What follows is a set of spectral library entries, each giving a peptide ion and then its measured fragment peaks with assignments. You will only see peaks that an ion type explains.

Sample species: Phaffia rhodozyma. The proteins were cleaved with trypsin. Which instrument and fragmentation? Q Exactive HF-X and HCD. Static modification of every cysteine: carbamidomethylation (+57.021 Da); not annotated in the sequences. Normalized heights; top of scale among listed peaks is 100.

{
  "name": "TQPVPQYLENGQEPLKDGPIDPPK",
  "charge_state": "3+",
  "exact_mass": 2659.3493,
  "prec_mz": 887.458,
  "mz": [129.10, 147.11, 169.13, 186.09, 197.13, 202.12, 212.10, 213.09, 226.12, 230.11, 244.17, 323.21, 327.17, 341.22, 389.18, 398.24, 408.22, 426.23, 502.26, 631.31, 723.40, 802.92, 838.43, 867.43, 923.98, 924.48, 1005.52, 1109.55, 1118.07, 1176.66, 1216.13],
  "intensity": [3, 3, 17, 3, 8, 3, 3, 2, 11, 48, 8, 3, 6, 100, 6, 2, 2, 6, 3, 2, 9, 2, 3, 2, 2, 3, 4, 2, 18, 5, 6],
  "annotation": ["y1-H2O", "y1", "PV-CO internal", "GQ internal", "PV internal", "a2", "b2-H2O", "b2-NH3", "QP internal", "b2", "y2", "y3-H2O", "b3", "y3", "PQY internal", "a4", "b4-H2O", "b4", "PQYL internal", "PQYLE internal", "y7", "y15(2+)", "y8", "y16(2+)", "y17(2+)", "y17(2+) isotope", "y18(2+)", "y20-NH3(2+)", "y20(2+)", "y11", "y22(2+)"]
}
Confidence in the match: firm

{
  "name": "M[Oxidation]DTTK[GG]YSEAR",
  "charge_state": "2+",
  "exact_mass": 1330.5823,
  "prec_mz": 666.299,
  "mz": [175.12, 199.07, 235.07, 245.06, 246.16, 263.07, 300.12, 344.19, 346.11, 364.12, 375.20, 406.21, 434.22, 447.15, 462.23, 484.74, 526.26, 535.27, 607.28, 625.29, 634.30, 657.29, 689.29, 707.30, 806.36, 867.43, 950.47, 968.48, 1051.51, 1069.53, 1184.55],
  "intensity": [17, 15, 3, 5, 50, 48, 7, 2, 4, 12, 12, 3, 7, 9, 47, 8, 12, 6, 4, 100, 10, 5, 3, 4, 3, 39, 3, 43, 4, 31, 12],
  "annotation": ["y1", "b2-CH4SO", "a2", "b2-H2O", "y2", "b2", "b3-CH4SO", "TK[GG] internal", "b3-H2O", "b3", "y3", "K[GG]Y internal", "y6(2+)", "b4-H2O", "y4", "y7(2+)", "y8-H2O(2+)", "y8(2+)", "y5-H2O", "y5", "prec-CH4SO(2+)", "prec-H2O(2+)", "b5-H2O", "b5", "b6-CH4SO", "y6", "y7-H2O", "y7", "y8-H2O", "y8", "y9"]
}
Confidence in the match: firm

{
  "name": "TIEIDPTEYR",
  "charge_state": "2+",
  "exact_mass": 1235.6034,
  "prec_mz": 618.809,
  "mz": [136.08, 175.12, 185.09, 187.14, 197.13, 213.09, 215.14, 225.12, 243.13, 333.16, 338.18, 344.18, 648.30, 665.33, 780.35, 893.44, 1004.47, 1022.48],
  "intensity": [10, 14, 6, 100, 6, 6, 41, 5, 4, 5, 13, 14, 3, 80, 18, 15, 5, 42],
  "annotation": ["immonium Y", "y1", "DP-CO internal", "a2", "b2-H2O", "DP internal", "b2", "IE-H2O internal", "IE internal", "y5(2+)", "y2", "b3", "y5-NH3", "y5", "y6", "y7", "y8-H2O", "y8"]
}
Confidence in the match: firm